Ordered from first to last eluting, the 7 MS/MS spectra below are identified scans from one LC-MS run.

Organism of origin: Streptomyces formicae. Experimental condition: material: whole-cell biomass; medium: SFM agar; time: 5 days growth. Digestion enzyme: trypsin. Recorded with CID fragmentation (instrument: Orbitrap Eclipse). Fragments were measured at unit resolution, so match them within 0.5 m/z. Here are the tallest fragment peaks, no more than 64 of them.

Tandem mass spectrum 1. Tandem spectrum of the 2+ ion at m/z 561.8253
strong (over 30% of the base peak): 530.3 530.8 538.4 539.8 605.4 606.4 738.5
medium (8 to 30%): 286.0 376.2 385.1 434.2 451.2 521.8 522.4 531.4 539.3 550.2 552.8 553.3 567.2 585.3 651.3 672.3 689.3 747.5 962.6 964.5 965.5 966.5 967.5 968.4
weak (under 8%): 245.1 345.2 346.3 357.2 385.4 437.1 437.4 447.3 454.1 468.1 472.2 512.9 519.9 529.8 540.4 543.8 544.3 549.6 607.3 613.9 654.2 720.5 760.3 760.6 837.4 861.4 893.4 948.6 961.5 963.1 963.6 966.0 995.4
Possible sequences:
1) (+304.21)-AALEATSR (90%)
Mass error: -0.4 ppm
Cleavages seen: 6 of 7
Matched peaks: 689.3: b4, 552.8: prec-H2O++, 434.2: y4, 376.2: b1, 747.5: y7, 760.3: b5, 447.3: b2, 948.6: b7, 861.4: b6, 245.1: y2-NH3, 345.2: y3-H2O

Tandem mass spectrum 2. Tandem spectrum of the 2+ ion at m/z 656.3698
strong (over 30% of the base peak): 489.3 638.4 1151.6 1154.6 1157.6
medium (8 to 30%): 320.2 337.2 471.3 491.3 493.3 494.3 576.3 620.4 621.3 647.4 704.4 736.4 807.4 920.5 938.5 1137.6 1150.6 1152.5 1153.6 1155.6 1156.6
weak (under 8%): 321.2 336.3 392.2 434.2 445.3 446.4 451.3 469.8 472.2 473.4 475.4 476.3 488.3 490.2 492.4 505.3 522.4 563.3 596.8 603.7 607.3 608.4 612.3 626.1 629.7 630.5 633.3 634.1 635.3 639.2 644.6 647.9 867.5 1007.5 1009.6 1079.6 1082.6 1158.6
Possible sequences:
1) (+304.21)-SLAGAYAAQR (90%)
Mass error: -1.3 ppm
Cleavages seen: 9 of 9
Protein match: Leucine-binding protein domain-containing protein (KY5_6467c, A0A291QJ66)
Organism: Streptomyces formicae
Matched peaks: 647.4: prec-H2O++, 920.5: y9, 807.4: y8, 1137.6: b9, 938.5: b7, 576.3: b3, 736.4: y7, 704.4: b5, 867.5: b6, 392.2: b1, 505.3: b2, 1009.6: b8, 633.3: b4, 445.3: y4

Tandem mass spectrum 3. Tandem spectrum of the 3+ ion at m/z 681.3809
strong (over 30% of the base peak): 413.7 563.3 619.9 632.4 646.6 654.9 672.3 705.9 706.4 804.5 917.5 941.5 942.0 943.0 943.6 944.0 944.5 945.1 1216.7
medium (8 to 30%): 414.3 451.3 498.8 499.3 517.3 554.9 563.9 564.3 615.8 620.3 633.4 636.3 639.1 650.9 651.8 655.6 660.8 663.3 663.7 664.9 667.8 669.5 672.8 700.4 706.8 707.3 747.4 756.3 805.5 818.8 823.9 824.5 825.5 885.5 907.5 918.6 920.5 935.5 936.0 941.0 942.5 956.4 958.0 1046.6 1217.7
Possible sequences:
1) (+304.21)-HRLDAVELGDGSLTVR (90%)
Mass error: -1.6 ppm
Cleavages seen: 6 of 15
Protein match: Beta-galactosidase (KY5_6360c, A0A291QIJ0)
Organism: Streptomyces formicae
Matched peaks: 632.4: y6, 705.9: b10++, 413.7: b4++ or b8+++, 563.3: b7++, 1216.7: y12, 804.5: y8, 917.5: y9, 619.9: b8++, 633.4: y6 iso1, 498.8: b6++, 747.4: y7, 1217.7: y12 iso1, 805.5: y8 iso1, 918.6: y9 iso1, 1046.6: y10

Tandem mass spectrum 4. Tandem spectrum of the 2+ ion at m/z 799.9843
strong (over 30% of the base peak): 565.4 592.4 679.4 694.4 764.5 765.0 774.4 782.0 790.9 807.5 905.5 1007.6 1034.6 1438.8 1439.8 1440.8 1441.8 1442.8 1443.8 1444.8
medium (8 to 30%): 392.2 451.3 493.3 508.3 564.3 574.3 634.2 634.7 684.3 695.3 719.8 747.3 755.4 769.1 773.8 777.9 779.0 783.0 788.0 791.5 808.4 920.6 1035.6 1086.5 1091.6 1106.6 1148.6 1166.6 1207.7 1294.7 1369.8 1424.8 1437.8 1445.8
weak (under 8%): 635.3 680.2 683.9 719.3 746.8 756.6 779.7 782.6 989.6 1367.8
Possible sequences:
1) (+304.21)-STVSILEGGK(+304.21) (99%)
Mass error: +0.3 ppm
Cleavages seen: 9 of 9
Protein match: Putative lipoprotein (KY5_3625, A0A291QAZ0)
Organism: Streptomyces formicae
Matched peaks: 1034.6: b7, 565.4: y3, 790.9: prec-H2O++, 1007.6: y7, 905.5: b6, 694.4: y4, 774.4: b5-H2O, 807.5: y5, 592.4: b3, 679.4: b4, 920.6: y6, 1207.7: y9, 451.3: y1, 1106.6: y8, 1091.6: b8, 508.3: y2, 493.3: b2, 1148.6: b9, 1035.6: b7 iso1, 392.2: b1, 564.3: a3, 808.4: y5 iso1, 574.3: b3-H2O, 695.3: y4 iso1, 989.6: y7-H2O

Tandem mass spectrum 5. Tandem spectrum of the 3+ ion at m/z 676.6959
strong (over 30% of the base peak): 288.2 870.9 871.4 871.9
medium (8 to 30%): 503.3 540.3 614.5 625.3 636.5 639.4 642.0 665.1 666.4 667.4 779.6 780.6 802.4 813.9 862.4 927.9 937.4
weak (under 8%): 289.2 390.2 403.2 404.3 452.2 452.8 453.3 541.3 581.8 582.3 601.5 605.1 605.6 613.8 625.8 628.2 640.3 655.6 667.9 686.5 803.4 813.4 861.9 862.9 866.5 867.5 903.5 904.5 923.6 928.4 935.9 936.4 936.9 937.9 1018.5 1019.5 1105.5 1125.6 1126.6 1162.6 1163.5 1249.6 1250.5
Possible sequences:
1) (+304.21)-VVYLSGSDTYVHDIR (99%)
Mass error: +0.5 ppm
Cleavages seen: 14 of 14
Protein match: Uncharacterized protein (KY5_6637c, A0A291QJN8)
Organism: Streptomyces formicae
Matched peaks: 871.4: b13++, 288.2: y2, 666.4: b3, 779.6: b4, 639.4: y5, 540.3: y4, 503.3: b2, 780.6: b4 iso1, 667.4: b3 iso1, 625.3: y11++, 927.9: b14++, 802.4: y6, 813.9: b12++, 541.3: y4 iso1, 613.8: b9++, 903.5: y7, 866.5: b5, 404.3: b1, 452.2: y7++, 640.3: y5 iso1, 403.2: y3, 1125.6: b8, 1126.6: b8 iso1, 1249.6: y11, 923.6: b6, 1018.5: y8, 1162.6: y10, 581.8: y10++, 1105.5: y9, 1163.5: y10 iso1

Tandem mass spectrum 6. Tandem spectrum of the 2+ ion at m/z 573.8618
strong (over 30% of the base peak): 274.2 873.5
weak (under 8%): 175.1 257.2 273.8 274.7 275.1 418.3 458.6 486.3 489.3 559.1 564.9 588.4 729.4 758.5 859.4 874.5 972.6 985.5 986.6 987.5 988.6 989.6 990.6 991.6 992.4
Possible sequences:
1) (+304.21)-IAVGLDVR (99%)
Mass error: -0.2 ppm
Cleavages seen: 6 of 7
Protein match: Phosphoribosyl isomerase A (priA, A0ABY3WVL3)
Organism: Streptomyces formicae
Matched peaks: 873.5: b6, 274.2: y2, 874.5: b6 iso1, 418.3: b1, 729.4: y7, 588.4: b3, 257.2: y2-NH3, 489.3: b2, 175.1: y1, 564.9: prec-H2O++, 972.6: b7, 758.5: b5

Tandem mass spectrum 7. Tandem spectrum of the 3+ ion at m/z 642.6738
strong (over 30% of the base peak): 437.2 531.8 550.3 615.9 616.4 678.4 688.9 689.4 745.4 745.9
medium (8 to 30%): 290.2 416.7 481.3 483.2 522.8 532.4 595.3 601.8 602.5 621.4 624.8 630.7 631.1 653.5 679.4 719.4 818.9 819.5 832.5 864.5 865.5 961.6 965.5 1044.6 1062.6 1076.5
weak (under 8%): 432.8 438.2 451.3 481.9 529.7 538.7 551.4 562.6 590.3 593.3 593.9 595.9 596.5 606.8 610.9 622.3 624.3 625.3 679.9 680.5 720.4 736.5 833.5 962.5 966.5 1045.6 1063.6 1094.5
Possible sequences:
1) (+304.21)-VWELETWGALFDR (99%)
Mass error: -0.6 ppm
Cleavages seen: 10 of 12
Matched peaks: 678.4: y6, 615.9: b7-H2O++, 437.2: y3, 688.9: b9++, 745.4: b10++, 550.3: y4, 531.8: b6++, 653.5: b8++, 719.4: b3, 621.4: y5, 864.5: y7, 679.4: y6 iso1, 818.9: b11++, 961.6: b5, 1062.6: b6, 481.3: b5++, 832.5: b4, 1044.6: b6-H2O, 624.8: b7++, 522.8: b6-H2O++, 965.5: y8, 290.2: y2, 483.2: y8++, 595.3: y10-H2O++, 416.7: b4++, 1076.5: y9-H2O, 865.5: y7 iso1, 551.4: y4 iso1, 438.2: y3 iso1, 720.4: b3 iso1, 622.3: y5 iso1, 432.8: y7++, 1045.6: b6-H2O iso1, 679.9: b9-H2O++, 962.5: b5 iso1, 966.5: y8 iso1, 1063.6: b6 iso1, 833.5: b4 iso1, 590.3: b2, 736.5: b10-H2O++, 1094.5: y9